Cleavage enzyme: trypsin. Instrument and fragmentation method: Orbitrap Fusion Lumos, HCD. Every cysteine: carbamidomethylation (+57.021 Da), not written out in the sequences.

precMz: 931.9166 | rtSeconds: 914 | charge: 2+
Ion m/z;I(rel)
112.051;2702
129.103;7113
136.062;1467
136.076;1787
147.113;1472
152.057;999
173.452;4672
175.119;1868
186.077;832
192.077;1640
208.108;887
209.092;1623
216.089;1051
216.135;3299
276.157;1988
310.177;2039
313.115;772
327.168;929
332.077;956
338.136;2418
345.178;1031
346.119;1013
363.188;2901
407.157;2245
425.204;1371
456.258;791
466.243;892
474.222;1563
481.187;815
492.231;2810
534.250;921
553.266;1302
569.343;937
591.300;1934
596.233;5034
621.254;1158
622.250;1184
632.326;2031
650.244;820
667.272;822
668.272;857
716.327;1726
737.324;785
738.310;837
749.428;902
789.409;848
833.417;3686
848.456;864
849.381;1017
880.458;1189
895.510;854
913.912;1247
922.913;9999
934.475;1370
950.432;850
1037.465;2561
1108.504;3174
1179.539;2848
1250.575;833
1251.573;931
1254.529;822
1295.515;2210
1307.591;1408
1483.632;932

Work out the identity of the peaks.
y2+ +KE = 276.157; y3+ +S = 363.188; y4+ +E = 492.231; y5+ +V = 591.300; y7+ +EE = 849.381; y8+ +T = 950.432; y9+ +S = 1037.465; y10+ +A = 1108.504; y11+ +A = 1179.539; y12+ +A = 1250.575; y13+ +G = 1307.591; y3-H2O+ = 345.178; y4-H2O+ = 474.222; b2-H2O+ = 208.108; b2-NH3+ = 209.092; b3-NH3+ = 338.136; b6-NH3+ = 596.233; b7-NH3+ = 667.272; b8-H2O+ = 737.324; b8-NH3+ = 738.310; b13-H2O+ = 1254.529; b15-NH3+ = 1483.632; a3+ = 327.168; prec-H2O++ = 922.913; internal SK = 216.135; y12+ iso1 = 1251.573

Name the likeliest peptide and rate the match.
QPESNGAAASTEEVESKE - 0.99

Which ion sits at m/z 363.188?
For m/z 363.188, the assignment is y3+: the last 3 residues (SKE), charge 1+.